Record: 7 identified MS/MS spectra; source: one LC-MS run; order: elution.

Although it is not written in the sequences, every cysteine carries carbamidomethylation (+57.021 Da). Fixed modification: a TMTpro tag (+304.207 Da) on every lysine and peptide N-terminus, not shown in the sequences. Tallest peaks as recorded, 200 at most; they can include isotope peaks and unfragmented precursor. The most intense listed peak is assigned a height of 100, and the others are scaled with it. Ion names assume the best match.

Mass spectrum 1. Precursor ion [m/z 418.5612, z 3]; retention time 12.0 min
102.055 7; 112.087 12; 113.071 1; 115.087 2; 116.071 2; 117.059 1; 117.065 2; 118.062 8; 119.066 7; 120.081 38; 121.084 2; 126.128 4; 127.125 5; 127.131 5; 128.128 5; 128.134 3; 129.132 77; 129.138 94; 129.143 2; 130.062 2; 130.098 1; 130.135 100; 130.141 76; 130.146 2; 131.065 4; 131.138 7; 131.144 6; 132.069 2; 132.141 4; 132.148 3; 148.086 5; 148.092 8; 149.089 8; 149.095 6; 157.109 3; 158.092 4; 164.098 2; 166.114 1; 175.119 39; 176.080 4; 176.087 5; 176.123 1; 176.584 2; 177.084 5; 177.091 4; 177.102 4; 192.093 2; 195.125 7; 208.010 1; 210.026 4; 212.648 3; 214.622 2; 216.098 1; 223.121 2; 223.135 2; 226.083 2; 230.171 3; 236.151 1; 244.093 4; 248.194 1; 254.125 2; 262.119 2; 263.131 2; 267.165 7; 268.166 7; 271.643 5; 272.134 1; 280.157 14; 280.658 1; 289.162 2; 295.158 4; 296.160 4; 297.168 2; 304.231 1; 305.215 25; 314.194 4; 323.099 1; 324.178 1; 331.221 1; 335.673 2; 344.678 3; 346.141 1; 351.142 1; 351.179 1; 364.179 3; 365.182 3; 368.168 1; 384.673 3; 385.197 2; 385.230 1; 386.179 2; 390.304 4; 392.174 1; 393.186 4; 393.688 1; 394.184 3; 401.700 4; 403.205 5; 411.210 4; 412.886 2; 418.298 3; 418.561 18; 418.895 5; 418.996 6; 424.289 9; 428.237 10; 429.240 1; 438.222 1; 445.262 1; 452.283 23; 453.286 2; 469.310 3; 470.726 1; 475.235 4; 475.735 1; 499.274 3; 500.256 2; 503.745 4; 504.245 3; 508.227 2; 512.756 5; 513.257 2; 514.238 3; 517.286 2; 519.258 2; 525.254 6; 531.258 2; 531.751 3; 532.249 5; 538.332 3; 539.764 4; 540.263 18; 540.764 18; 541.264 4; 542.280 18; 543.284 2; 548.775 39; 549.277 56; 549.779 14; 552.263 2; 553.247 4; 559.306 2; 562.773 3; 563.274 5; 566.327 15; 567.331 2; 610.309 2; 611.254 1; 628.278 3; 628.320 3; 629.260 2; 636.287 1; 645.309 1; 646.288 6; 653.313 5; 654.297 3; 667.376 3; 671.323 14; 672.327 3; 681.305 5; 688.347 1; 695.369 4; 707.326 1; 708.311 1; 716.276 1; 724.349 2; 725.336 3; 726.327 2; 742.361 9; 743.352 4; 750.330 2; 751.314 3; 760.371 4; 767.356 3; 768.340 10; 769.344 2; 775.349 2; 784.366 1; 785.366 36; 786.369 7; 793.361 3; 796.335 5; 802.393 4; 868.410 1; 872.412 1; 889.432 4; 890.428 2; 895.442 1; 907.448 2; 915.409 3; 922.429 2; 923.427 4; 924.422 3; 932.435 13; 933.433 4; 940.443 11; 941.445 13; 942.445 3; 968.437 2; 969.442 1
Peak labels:
175.119: y1
331.221: y2
166.114: y2++
445.262: y3
223.135: y3++
559.306: y4
280.157: y4++
688.347: y5
344.678: y5++
802.393: y6
401.700: y6++
452.283: b1
566.327: b2
695.369: b3
157.109: y1-H2O
158.092: y1-NH3
314.194: y2-NH3
428.237: y3-NH3
214.622: y3-NH3++
542.280: y4-NH3
271.643: y4-NH3++
671.323: y5-NH3
335.673: y5-H2O++
785.366: y6-NH3
393.186: y6-NH3++
424.289: a1
538.332: a2
667.376: a3
412.886: prec-NH3+++
418.561: prec+++
385.197: int(NNR)
514.238: int(ENNR)
102.055: immonium E
112.087: immonium R-NH3
120.081: immonium F
305.215: whole tag
126.128: reporter
127.125: reporter
127.131: reporter
128.128: reporter
128.134: reporter
129.132: reporter
129.138: reporter
129.143: reporter
130.135: reporter
130.141: reporter
130.146: reporter
131.138: reporter
131.144: reporter
132.141: reporter
132.148: reporter
121.084: immonium F iso1
176.123: y1 iso1
280.658: y4++ iso1
393.688: y6-NH3++ iso1
418.895: prec+++ iso1
429.240: y3-NH3 iso1
453.286: b1 iso1
543.284: y4-NH3 iso1
567.331: b2 iso1
672.327: y5-NH3 iso1
786.369: y6-NH3 iso1
Peptide: FNENNRR
Probability: 99%
Other candidates: none close
Explained intensity: 57%
Backbone bonds with an ion: 6 of 6
Precursor neutral mass: 1252.662 Da

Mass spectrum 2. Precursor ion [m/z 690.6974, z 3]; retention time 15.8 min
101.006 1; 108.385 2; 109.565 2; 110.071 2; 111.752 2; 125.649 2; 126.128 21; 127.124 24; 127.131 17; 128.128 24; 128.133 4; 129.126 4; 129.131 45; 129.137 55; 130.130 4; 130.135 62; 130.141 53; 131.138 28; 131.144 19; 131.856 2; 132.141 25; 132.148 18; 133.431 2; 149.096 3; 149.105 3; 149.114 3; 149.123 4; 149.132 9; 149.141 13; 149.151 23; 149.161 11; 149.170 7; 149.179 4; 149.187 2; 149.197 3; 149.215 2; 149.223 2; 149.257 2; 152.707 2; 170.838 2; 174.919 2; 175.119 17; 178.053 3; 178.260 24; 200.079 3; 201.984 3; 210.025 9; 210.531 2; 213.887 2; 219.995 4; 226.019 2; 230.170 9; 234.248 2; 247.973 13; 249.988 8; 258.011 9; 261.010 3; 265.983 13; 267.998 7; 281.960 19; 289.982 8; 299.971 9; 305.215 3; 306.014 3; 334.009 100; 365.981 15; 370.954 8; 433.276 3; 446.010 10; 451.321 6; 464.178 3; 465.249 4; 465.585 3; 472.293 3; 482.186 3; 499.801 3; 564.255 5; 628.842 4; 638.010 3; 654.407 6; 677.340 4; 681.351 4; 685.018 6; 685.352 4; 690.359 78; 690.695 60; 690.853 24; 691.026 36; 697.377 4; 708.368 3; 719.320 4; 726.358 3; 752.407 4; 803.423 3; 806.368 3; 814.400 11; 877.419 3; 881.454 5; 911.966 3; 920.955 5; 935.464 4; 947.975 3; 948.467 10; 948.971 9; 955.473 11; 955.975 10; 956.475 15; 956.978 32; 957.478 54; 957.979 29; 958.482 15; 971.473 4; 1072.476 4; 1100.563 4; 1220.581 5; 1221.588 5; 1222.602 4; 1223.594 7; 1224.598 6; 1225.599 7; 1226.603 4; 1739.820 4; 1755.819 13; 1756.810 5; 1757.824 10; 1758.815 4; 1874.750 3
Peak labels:
175.119: y1
564.255: y4
677.340: y5
814.400: y6
1072.476: y8
803.423: y10++
465.249: b1
499.801: b3++
628.842: b5++
697.377: b6++
948.467: b10++
685.018: prec-NH3+++
690.695: prec+++
110.071: immonium H
305.215: whole tag
126.128: reporter
127.124: reporter
127.131: reporter
128.128: reporter
128.133: reporter
129.126: reporter
129.131: reporter
129.137: reporter
130.130: reporter
130.135: reporter
130.141: reporter
131.138: reporter
131.144: reporter
132.141: reporter
132.148: reporter
685.352: prec-NH3+++ iso1
691.026: prec+++ iso1
948.971: b10++ iso1
Peptide: CTKEEHLCTQR
Probability: 90%
Other candidates: none close
Explained intensity: 42%
Backbone bonds with an ion: 6 of 10
Precursor neutral mass: 2069.070 Da

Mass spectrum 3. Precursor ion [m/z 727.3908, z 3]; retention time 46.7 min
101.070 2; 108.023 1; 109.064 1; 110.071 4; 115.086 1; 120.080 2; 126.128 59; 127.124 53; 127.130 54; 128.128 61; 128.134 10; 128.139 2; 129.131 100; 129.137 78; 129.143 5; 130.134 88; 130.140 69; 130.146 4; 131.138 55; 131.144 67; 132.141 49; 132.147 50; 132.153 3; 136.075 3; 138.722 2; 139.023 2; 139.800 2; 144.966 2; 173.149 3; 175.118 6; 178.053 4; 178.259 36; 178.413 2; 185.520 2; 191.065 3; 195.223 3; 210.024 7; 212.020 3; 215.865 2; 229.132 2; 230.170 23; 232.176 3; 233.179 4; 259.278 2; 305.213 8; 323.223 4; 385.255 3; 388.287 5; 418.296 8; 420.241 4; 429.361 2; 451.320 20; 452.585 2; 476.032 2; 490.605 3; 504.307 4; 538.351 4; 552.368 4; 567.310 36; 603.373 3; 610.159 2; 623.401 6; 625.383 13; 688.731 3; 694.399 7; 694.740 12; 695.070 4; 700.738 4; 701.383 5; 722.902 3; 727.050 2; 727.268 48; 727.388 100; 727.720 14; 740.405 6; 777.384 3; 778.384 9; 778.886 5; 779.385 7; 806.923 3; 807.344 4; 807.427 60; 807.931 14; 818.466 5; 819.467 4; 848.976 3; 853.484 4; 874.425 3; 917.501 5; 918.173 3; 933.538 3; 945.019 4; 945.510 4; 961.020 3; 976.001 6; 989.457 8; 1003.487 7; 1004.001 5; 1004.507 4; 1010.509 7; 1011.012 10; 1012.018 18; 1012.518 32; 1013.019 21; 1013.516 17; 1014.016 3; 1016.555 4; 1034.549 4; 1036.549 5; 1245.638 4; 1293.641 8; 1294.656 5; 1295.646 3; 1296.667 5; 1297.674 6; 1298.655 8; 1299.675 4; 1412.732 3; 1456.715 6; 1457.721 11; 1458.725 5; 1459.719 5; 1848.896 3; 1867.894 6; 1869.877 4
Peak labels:
451.320: y1
538.351: y2
625.383: y3
740.405: y4
853.484: y5
1016.555: y6
1245.638: y8
701.383: y9++
807.427: y11++
567.310: b2
1036.549: b6
778.384: b10++
727.388: prec+++
101.070: immonium Q
120.080: immonium F
136.075: immonium Y
305.213: whole tag
126.128: reporter
127.124: reporter
127.130: reporter
128.128: reporter
128.134: reporter
128.139: reporter
129.131: reporter
129.137: reporter
129.143: reporter
130.134: reporter
130.140: reporter
130.146: reporter
131.138: reporter
131.144: reporter
132.141: reporter
132.147: reporter
132.153: reporter
727.720: prec+++ iso1
778.886: b10++ iso1
779.385: b10++ iso2
807.931: y11++ iso1
Peptide: FDPDRTQYIDSSK
Probability: 99%
Other candidates: none close
Explained intensity: 68%
Backbone bonds with an ion: 10 of 12
Precursor neutral mass: 2179.151 Da

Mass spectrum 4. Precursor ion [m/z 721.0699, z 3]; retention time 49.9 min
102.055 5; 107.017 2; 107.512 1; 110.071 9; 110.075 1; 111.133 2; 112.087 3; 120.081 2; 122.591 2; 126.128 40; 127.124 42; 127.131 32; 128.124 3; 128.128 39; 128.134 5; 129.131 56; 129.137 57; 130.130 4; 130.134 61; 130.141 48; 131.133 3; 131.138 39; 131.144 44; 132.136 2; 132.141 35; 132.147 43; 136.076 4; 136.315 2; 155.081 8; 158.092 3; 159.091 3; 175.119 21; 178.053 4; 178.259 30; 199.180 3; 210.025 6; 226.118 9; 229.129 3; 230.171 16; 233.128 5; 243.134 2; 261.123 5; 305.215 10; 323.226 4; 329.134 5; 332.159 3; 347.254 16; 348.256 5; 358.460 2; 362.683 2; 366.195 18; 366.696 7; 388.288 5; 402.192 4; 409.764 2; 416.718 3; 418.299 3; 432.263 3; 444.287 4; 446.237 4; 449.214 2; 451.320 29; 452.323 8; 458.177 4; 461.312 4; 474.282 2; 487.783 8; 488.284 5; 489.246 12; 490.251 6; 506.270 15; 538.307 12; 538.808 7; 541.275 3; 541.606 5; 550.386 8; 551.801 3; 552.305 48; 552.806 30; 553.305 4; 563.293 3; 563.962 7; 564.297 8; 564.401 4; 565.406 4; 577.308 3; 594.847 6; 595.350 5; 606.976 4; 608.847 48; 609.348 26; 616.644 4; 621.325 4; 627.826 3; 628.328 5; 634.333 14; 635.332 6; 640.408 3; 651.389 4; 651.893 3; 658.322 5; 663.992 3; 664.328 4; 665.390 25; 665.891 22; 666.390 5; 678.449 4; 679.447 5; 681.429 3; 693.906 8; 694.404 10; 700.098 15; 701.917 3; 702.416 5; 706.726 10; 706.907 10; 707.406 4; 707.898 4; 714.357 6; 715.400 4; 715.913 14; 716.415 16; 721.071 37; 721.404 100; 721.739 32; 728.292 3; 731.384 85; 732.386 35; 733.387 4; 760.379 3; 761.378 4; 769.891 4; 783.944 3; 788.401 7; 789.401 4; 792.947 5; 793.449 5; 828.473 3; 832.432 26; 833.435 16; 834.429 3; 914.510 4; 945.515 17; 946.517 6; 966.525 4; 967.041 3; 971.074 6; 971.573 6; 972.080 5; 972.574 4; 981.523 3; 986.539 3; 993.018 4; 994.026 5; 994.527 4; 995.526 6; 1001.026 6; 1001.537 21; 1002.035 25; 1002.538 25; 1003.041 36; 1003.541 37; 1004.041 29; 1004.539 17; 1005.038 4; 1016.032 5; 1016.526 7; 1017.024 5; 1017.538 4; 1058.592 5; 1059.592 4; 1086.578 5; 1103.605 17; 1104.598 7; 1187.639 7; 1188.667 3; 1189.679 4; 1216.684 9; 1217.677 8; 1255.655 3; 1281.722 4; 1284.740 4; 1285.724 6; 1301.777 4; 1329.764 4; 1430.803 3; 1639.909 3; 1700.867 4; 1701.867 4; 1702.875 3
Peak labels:
175.119: y1
506.270: y4
577.308: y5
634.333: y6
731.384: y7
366.195: y7++
832.432: y8
416.718: y8++
945.515: y9
1058.592: y10
1187.639: y11
1700.867: y16
461.312: b1
487.783: b6++
1103.605: b7
552.305: b7++
1216.684: b8
608.847: b8++
1329.764: b9
665.390: b9++
1430.803: b10
715.913: b10++
792.947: b12++
828.473: b13++
158.092: y1-NH3
229.129: y2-NH3
489.246: y4-NH3
714.357: y7-NH3
640.408: b3-NH3
1086.578: b7-NH3
706.907: b10-H2O++
783.944: b12-H2O++
1301.777: a9
715.400: prec-NH3+++
721.071: prec+++
155.081: int(PG)
226.118: int(PGA)
233.128: int(PY-CO)
243.134: int(EL)
261.123: int(PY)
332.159: int(APY)
102.055: immonium E
112.087: immonium R-NH3
136.076: immonium Y
305.215: whole tag
126.128: reporter
127.124: reporter
127.131: reporter
128.124: reporter
128.128: reporter
128.134: reporter
129.131: reporter
129.137: reporter
130.130: reporter
130.134: reporter
130.141: reporter
131.133: reporter
131.138: reporter
131.144: reporter
132.136: reporter
132.141: reporter
132.147: reporter
366.696: y7++ iso1
488.284: b6++ iso1
490.251: y4-NH3 iso1
552.806: b7++ iso1
553.305: b7++ iso2
609.348: b8++ iso1
635.332: y6 iso1
665.891: b9++ iso1
666.390: b9++ iso2
707.406: b10-H2O++ iso1
716.415: b10++ iso1
732.386: y7 iso1
733.387: y7 iso2
793.449: b12++ iso1
833.435: y8 iso1
946.517: y9 iso1
1059.592: y10 iso1
1217.677: b8 iso1
1701.867: y16 iso1
1702.875: y16 iso2
Peptide: RPVTSEELLTPGAPYAR
Probability: 99%
Other candidates: none close
Explained intensity: 61%
Backbone bonds with an ion: 10 of 16
Precursor neutral mass: 2160.188 Da

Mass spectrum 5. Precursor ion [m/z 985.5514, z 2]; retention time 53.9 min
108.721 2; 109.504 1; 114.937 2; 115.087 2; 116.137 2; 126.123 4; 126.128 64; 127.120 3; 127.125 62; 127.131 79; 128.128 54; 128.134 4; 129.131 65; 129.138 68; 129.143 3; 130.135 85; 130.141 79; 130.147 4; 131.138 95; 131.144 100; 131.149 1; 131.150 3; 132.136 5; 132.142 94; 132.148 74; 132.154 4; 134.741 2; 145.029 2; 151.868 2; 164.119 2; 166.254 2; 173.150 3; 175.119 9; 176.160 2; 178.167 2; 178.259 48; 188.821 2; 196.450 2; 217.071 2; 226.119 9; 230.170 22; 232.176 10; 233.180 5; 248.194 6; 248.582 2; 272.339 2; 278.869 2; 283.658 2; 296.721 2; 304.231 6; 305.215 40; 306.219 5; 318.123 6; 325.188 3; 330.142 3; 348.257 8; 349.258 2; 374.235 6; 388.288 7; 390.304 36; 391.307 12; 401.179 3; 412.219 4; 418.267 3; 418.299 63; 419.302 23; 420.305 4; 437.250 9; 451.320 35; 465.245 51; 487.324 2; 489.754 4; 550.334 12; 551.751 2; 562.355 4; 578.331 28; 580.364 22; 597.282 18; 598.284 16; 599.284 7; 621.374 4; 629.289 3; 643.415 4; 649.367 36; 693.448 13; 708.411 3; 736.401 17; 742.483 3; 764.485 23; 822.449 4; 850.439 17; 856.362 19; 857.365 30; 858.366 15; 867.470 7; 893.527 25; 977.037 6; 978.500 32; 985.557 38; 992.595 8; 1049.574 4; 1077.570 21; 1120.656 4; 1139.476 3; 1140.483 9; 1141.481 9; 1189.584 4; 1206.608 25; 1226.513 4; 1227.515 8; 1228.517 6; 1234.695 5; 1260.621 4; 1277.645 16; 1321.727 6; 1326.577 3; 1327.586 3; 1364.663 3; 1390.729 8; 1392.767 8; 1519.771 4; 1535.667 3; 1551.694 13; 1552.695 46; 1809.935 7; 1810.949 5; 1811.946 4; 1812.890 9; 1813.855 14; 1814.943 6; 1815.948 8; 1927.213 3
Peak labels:
451.320: y1
580.364: y2
693.448: y3
764.485: y4
893.527: y5
992.595: y6
1120.656: y7
1234.695: y8
1321.727: y9
1392.767: y10
465.245: b1
578.331: b2
649.367: b3
736.401: b4
850.439: b5
978.500: b6
1077.570: b7
1206.608: b8
1277.645: b9
1390.729: b10
1519.771: b11
562.355: y2-H2O
1189.584: b8-NH3
1260.621: b9-NH3
437.250: a1
550.334: a2
621.374: a3
822.449: a5
1049.574: a7
977.037: prec-NH3++
330.142: int(SNQ)
401.179: int(ASNQ)
305.215: whole tag
126.123: reporter
126.128: reporter
127.120: reporter
127.125: reporter
127.131: reporter
128.128: reporter
128.134: reporter
129.131: reporter
129.138: reporter
129.143: reporter
130.135: reporter
130.141: reporter
130.147: reporter
131.138: reporter
131.144: reporter
131.149: reporter
131.150: reporter
132.136: reporter
132.142: reporter
132.148: reporter
132.154: reporter
306.219: whole tag iso1
Peptide: CIASNQVEALEK
Probability: 99%
Other candidates: none close
Explained intensity: 69%
Backbone bonds with an ion: 11 of 11
Precursor neutral mass: 1969.088 Da
Likely interfering peptide: LPQVSPADSGDYVCR, 2+, precursor 984.50. Ions: y1 175.119, y4 597.282, b3 643.415, b4 742.483, y7 856.362, y10 1139.476, y11 1226.513

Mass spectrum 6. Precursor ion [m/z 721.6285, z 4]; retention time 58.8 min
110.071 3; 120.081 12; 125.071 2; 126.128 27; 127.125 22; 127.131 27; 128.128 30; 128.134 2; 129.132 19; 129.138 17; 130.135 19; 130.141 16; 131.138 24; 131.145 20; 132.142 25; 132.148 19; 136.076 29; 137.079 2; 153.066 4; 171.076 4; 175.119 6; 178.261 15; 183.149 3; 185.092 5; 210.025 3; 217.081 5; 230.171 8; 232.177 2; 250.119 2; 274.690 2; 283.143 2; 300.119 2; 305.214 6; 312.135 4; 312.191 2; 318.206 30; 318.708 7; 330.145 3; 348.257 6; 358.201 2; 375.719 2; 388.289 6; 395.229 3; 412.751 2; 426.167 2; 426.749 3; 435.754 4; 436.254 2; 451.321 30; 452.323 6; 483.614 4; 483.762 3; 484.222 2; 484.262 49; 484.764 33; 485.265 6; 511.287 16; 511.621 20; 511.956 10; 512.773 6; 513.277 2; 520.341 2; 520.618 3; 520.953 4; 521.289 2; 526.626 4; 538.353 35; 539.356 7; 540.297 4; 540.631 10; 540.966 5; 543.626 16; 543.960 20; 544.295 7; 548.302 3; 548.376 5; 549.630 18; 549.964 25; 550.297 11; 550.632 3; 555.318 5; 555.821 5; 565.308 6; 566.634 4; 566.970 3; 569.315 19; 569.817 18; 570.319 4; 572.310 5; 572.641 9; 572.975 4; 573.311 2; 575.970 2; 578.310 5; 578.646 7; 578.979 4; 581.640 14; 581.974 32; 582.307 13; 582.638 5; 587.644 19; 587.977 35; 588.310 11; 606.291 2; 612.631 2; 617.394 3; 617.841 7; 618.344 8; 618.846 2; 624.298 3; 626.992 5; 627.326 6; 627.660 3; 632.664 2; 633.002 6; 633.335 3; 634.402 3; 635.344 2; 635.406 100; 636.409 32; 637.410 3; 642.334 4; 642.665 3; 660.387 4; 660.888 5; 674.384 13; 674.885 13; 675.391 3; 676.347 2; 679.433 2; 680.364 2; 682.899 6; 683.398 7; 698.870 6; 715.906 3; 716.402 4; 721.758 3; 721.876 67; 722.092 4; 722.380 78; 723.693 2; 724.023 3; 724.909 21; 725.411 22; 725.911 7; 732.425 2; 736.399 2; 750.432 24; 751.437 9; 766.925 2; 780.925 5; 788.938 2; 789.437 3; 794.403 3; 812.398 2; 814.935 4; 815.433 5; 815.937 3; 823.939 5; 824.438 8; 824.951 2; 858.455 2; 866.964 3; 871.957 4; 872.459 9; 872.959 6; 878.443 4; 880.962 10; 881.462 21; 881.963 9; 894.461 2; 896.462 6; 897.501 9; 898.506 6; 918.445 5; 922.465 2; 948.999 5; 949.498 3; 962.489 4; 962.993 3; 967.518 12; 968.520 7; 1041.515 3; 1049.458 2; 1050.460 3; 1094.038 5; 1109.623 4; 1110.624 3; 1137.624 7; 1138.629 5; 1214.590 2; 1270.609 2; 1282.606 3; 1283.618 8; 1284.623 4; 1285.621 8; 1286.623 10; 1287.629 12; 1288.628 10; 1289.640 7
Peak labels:
451.321: y1
538.353: y2
635.406: y3
318.206: y3++
750.432: y4
375.719: y4++
897.501: y5
426.749: b4++
520.341: y2-H2O
617.394: y3-H2O
732.425: y4-H2O
922.465: y13-NH3++
736.399: b3-NH3
300.119: int(DPS)
426.167: int(YFD)
120.081: immonium F
136.076: immonium Y
305.214: whole tag
126.128: reporter
127.125: reporter
127.131: reporter
128.128: reporter
128.134: reporter
129.132: reporter
129.138: reporter
130.135: reporter
130.141: reporter
131.138: reporter
131.145: reporter
132.142: reporter
132.148: reporter
137.079: immonium Y iso1
318.708: y3++ iso1
452.323: y1 iso1
539.356: y2 iso1
636.409: y3 iso1
637.410: y3 iso2
751.437: y4 iso1
898.506: y5 iso1
Peptide: YREVNGLPIM[Oxidation]ESNYFDPSK
Probability: 90%
Other candidates: none close
Explained intensity: 34%
Backbone bonds with an ion: 6 of 18
Precursor neutral mass: 2882.485 Da
Likely interfering peptide: AGDFGAAFVER, 2+, precursor 722.38. Ions: y1 175.119, b3 548.302, y4 550.297, b7 894.461, y8 896.462

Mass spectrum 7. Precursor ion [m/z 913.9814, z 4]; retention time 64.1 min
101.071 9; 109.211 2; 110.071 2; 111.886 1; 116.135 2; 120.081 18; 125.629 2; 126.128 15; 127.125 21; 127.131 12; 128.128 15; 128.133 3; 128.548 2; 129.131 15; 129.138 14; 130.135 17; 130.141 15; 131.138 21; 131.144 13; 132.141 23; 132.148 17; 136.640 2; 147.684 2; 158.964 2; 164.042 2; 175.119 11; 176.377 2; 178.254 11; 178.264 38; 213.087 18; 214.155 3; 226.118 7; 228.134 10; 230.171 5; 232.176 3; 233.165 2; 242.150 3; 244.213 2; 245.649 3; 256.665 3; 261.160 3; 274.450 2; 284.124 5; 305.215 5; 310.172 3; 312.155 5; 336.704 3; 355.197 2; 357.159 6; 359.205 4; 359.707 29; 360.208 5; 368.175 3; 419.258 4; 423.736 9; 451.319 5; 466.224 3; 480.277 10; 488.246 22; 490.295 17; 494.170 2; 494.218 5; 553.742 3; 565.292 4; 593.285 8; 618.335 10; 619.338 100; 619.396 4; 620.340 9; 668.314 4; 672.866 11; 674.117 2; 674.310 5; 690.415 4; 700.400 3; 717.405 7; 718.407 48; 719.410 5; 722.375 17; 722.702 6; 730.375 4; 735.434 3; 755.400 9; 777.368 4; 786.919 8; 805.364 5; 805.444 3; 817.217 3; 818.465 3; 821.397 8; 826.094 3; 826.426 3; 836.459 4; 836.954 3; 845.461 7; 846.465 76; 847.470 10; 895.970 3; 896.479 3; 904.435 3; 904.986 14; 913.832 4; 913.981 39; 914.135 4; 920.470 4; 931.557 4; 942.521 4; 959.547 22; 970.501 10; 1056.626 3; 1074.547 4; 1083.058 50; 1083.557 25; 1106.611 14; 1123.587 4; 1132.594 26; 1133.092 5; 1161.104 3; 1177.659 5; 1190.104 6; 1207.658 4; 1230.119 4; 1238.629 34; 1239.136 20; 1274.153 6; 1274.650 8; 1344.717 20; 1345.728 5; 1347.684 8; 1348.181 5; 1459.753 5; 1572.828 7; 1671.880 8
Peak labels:
175.119: y1
488.246: y4
674.310: y6
1207.658: y8
1344.717: y9
672.866: y9++
1459.753: y10
730.375: y10++
1572.828: y11
786.919: y11++
836.459: y12++
904.986: y13++
970.501: y14++
1083.058: y16++
722.375: y16+++
1132.594: y17++
755.400: y17+++
1190.104: y18++
1238.629: y19++
826.094: y19+++
1347.684: y21++
419.258: b2
490.295: b3
619.338: b4
718.407: b5
846.465: b6
959.547: b7
1106.611: b8
1177.659: b9
1274.153: b21++
895.970: y13-H2O++
1074.547: y16-NH3++
1123.587: y17-H2O++
1230.119: y19-NH3++
700.400: b5-H2O
942.521: b7-NH3
690.415: a5
818.465: a6
931.557: a7
913.981: prec++++
213.087: int(PD)
214.155: int(QI-CO)
226.118: int(PQ)
228.134: int(VQ)
233.165: int(IF-CO)
242.150: int(QI)
261.160: int(IF)
284.124: int(APD)
312.155: int(PDV)
357.159: int(PQM)
368.175: int(MHV)
494.218: int(PQMH)
593.285: int(PQMHV)
101.071: immonium Q
110.071: immonium H
120.081: immonium F
305.215: whole tag
126.128: reporter
127.125: reporter
127.131: reporter
128.128: reporter
128.133: reporter
129.131: reporter
129.138: reporter
130.135: reporter
130.141: reporter
131.138: reporter
131.144: reporter
132.141: reporter
132.148: reporter
620.340: b4 iso1
719.410: b5 iso1
722.702: y16+++ iso1
826.426: y19+++ iso1
836.954: y12++ iso1
847.470: b6 iso1
896.479: y13-H2O++ iso1
1083.557: y16++ iso1
1133.092: y17++ iso1
1239.136: y19++ iso1
1274.650: b21++ iso1
1345.728: y9 iso1
1348.181: y21++ iso1
Peptide: GGAEVQIFAPDVPQMHVIDHTKGEPSER
Probability: 99%
Other candidates: none close
Explained intensity: 81%
Backbone bonds with an ion: 22 of 27
Precursor neutral mass: 3651.896 Da

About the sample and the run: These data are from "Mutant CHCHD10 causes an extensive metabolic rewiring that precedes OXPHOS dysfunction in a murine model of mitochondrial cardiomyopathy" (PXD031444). Species of origin: Mus musculus. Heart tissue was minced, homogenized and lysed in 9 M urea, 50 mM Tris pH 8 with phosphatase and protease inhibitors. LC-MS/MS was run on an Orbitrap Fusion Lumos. The sample: material: heart. The digestion used trypsin. Instrument: Orbitrap Fusion Lumos, HCD.